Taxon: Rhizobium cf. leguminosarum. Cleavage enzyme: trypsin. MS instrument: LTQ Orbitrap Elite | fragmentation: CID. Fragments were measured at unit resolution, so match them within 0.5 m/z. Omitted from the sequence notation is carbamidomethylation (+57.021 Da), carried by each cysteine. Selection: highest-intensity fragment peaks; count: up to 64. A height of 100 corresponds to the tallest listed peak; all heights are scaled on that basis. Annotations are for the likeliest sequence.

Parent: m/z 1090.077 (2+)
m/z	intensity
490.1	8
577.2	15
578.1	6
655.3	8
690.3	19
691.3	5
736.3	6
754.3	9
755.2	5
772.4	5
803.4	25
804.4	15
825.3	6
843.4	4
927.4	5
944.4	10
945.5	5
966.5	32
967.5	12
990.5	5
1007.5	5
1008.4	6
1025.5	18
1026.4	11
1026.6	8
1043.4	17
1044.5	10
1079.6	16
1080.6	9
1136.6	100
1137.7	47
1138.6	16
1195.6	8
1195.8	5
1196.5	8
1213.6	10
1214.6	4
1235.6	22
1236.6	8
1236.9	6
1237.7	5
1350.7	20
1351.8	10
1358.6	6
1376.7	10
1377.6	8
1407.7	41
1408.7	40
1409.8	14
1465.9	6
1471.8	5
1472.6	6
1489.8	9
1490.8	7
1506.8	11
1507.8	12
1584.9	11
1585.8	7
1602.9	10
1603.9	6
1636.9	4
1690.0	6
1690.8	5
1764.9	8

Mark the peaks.
490.1 (y4) | 577.2 (y5) | 690.3 (y6) | 803.4 (y7) | 966.5 (y8) | 1079.6 (y9) | 1136.6 (y10) | 1235.6 (y11) | 1350.7 (y12) | 1407.7 (y13) | 1506.8 (y14) | 1764.9 (y16) | 772.4 (b7) | 944.4 (b9) | 1043.4 (b10) | 1213.6 (b12) | 1376.7 (b13) | 1602.9 (b15) | 1690.0 (b16) | 655.3 (b6-H2O) | 754.3 (b7-H2O) | 927.4 (b9-NH3) | 1025.5 (b10-H2O) | 1195.6 (b12-H2O) | 1358.6 (b13-H2O) | 1471.8 (b14-H2O) | 1584.9 (b15-H2O) | 1489.8 (b14 or y14-NH3) | 578.1 (y5 13C) | 691.3 (y6 13C) | 755.2 (b7-H2O 13C) | 804.4 (y7 13C) | 945.5 (b9 13C) | 967.5 (y8 13C) | 1026.4 (b10-H2O 13C) | 1044.5 (b10 13C) | 1080.6 (y9 13C) | 1137.7 (y10 13C) | 1214.6 (b12 13C) | 1236.6 (y11 13C) | 1351.8 (y12 13C) | 1377.6 (b13 13C) | 1408.7 (y13 13C) | 1507.8 (y14 13C) | 1603.9 (b15 13C) | 1690.8 (b16 13C)

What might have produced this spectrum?
TVTIEEVGDVGLYLLSDLSR
Assignment confidence: 99%

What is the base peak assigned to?
m/z 1136.6: y10, the last 10 residues (GLYLLSDLSR), charge 1+.

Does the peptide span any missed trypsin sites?
There are none.

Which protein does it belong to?
Enoyl-[acyl-carrier-protein] reductase [NADH] (fabI, A0A444HUD9, Rhizobium leguminosarum), residues 222 to 241; it is shared, with other genes numbering 6.